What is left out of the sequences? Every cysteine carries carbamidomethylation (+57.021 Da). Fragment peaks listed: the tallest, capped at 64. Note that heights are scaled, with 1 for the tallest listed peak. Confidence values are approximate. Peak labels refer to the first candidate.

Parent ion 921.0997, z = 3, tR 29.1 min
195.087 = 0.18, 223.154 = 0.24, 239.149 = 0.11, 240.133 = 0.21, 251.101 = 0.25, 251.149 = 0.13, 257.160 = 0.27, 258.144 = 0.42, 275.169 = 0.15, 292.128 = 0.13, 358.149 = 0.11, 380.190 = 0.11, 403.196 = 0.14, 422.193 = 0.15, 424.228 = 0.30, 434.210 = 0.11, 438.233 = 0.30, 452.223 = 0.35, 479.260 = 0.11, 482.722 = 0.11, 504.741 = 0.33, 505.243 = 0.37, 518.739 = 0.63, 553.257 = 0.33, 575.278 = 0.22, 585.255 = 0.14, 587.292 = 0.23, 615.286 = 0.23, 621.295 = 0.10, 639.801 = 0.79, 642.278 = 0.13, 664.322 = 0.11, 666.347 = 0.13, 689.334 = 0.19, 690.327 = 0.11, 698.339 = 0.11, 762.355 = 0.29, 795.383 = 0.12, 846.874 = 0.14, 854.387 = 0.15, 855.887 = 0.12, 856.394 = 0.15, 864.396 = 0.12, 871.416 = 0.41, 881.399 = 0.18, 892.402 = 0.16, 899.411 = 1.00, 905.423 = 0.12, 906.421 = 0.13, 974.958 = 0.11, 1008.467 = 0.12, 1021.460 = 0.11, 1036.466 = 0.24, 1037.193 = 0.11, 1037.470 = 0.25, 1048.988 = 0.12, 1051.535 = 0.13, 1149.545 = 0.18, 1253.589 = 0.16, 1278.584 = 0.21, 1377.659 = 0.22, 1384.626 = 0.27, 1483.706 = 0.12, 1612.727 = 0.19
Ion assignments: 275.17 [y2 +QK], 438.23 [y3 +Y], 553.26 [y4 +D], 666.35 [y5 +I], 795.38 [y6 +E], 1051.54 [y8 +KQ], 1253.59 [y10 +SD], 1384.63 [y11 +M], 1483.71 [y12 +V], 1612.73 [y13 +E], 258.14 [b3 +SGL], 452.22 [b5 +GH], 615.29 [b6 +Y], 762.36 [b7 +F], 899.41 [b8 +H], 1036.47 [b9 +H], 518.74 [b9 2+], 1149.55 [b10 +I], 575.28 [b10 2+], 1278.58 [b11 +E], 639.80 [b11 2+], 1377.66 [b12 +V], 689.33 [b12 2+], 855.89 [b15 2+ +MSD], 257.16 [y2-H2O], 905.42 [y7-H2O], 906.42 [y7-NH3], 240.13 [b3-H2O], 434.21 [b5-H2O], 881.40 [b8-H2O], 846.87 [b15-H2O 2+], 974.96 [b17-H2O 2+], 424.23 [a5], 587.29 [a6], 871.42 [a8], 1008.47 [a9], 195.09 [internal GH], 223.15 [internal HI-CO], 251.15 [internal HI], 292.13 [internal YQ], 358.15 [internal GHY], 380.19 [internal HIE], 422.19 [internal FHH], 479.26 [internal HIEV], 585.26 [internal HYFH], 856.39 [b15 2+ iso1], 1037.47 [b9 iso1]
Potential peptides:
1. SGLGHYFHHIEVMSDKQEIDYQK | 0.99
PTMs: none
Molecular formula: C123H181N33O38S
Precursor mass error: -7.0 ppm
Intensity explained: 81%
Bonds covered: 16 of 22
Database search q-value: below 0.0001
Source protein: Haloacid dehalogenase domain protein hydrolase (Fjoh_0862, A5FLL7)
Protein's organism: Flavobacterium johnsoniae
Residues whose order the peaks leave open: S1-L3, G4-H5, S14-D15, K16-Q17, Q22-K23

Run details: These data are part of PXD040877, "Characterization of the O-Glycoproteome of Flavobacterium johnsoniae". Sample origin: Flavobacterium johnsoniae UW101. Cells fractionated into membrane, soluble and culture fluid; SDS-PAGE, 12 gel bands excised, in-gel trypsin digestion; label-free LC-MS/MS on Orbitrap Fusion Lumos. Sample details: strain: UW101; material: soluble fraction; extract: SDS-PAGE gel bands, trypsin digest. Digestion: trypsin. The peptides were measured on Orbitrap Fusion Lumos.